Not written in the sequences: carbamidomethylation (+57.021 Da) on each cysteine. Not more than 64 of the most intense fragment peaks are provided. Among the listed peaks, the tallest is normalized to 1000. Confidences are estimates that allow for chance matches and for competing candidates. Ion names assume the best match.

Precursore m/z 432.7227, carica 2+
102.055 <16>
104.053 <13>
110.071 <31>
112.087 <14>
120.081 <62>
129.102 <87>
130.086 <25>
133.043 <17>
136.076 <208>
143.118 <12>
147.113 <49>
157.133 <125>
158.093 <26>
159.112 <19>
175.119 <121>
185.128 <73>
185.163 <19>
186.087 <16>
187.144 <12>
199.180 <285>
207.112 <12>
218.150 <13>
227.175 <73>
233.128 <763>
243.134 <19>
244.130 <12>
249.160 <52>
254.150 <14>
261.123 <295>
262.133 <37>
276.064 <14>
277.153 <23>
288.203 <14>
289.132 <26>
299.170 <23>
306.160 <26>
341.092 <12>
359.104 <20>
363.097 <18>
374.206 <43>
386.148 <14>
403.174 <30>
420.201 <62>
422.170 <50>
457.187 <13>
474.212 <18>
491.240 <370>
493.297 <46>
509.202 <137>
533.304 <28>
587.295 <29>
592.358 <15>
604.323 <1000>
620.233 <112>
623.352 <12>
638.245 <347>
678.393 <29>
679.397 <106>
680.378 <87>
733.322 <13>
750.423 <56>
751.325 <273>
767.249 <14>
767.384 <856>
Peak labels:
104.05 → immonium M
112.09 → immonium R-NH3
136.08 → immonium Y
157.13 → int(LA-CO)
158.09 → y1-NH3+
175.12 → y1+
185.13 → int(LA)
186.09 → int(AN)
233.13 → a2+
249.16 → int(YL-CO)
261.12 → b2+
277.15 → int(YL)
289.13 → y2-NH3+
299.17 → int(LAN)
306.16 → y2+
374.21 → b3+
403.17 → y3-NH3+
420.20 → y3+
474.21 → y4-NH3+
491.24 → y4+
587.30 → y5-NH3+
604.32 → y5+
767.38 → y6+
Proposed sequence: PYLANMR, 0.99
Mods: none; Chemical formula: C38H61N11O10S; Theoretical neutral mass: 863.4324 Da; Intensity explained: 65%; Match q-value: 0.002; Measured neutral mass: 863.431 Da

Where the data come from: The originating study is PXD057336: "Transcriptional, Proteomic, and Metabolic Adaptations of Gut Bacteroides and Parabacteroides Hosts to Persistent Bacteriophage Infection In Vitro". Digestion: trypsin. MS instrument: Orbitrap Exploris 480 | fragmentation: HCD.